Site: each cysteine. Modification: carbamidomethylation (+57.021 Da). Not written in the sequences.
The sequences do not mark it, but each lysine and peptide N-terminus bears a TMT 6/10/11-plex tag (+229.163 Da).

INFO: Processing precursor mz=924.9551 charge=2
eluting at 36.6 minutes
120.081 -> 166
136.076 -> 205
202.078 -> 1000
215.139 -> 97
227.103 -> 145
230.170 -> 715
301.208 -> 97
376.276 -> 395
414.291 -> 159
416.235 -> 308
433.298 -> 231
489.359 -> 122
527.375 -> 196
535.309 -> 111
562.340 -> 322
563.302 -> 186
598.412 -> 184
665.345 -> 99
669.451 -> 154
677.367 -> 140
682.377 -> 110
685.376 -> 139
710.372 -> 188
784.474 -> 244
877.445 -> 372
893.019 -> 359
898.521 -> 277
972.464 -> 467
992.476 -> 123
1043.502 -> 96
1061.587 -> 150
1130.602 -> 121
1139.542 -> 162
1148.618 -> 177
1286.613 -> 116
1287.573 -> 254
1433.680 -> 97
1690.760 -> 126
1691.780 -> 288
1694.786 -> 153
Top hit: GEFFFDAEDEGK
Match confidence: 99%
Modified residues: only the fixed ones | Calculated mass: 1847.8983 Da | Precursor mass error: -1.5 ppm | Matched intensity: 50% | Cleavages seen: 10 of 11 | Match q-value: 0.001 | From protein: Aldo/keto reductase (EU348_15605, A0A411DQ77) | Order not fixed by the main ion series: G1-E2
Fragment matches:
tag ion: 230.17
b6: 972.46
y1: 376.28
y6: 877.45
y3: 562.34
b2: 416.24
b9: 1287.57
y2: 433.30
b4: 710.37
b3: 563.30
Imm-F: 120.08
y8: 1139.54
y4: 677.37
y7: 992.48
y9: 1286.61
a3: 535.31
a4: 682.38
y10: 1433.68
b7: 1043.50

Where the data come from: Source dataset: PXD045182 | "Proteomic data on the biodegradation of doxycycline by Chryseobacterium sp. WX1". The sample was taken from Chryseobacterium sp. P567. The digest was prepared with trypsin. Fragmentation: HCD; instrument: Orbitrap Exploris 480.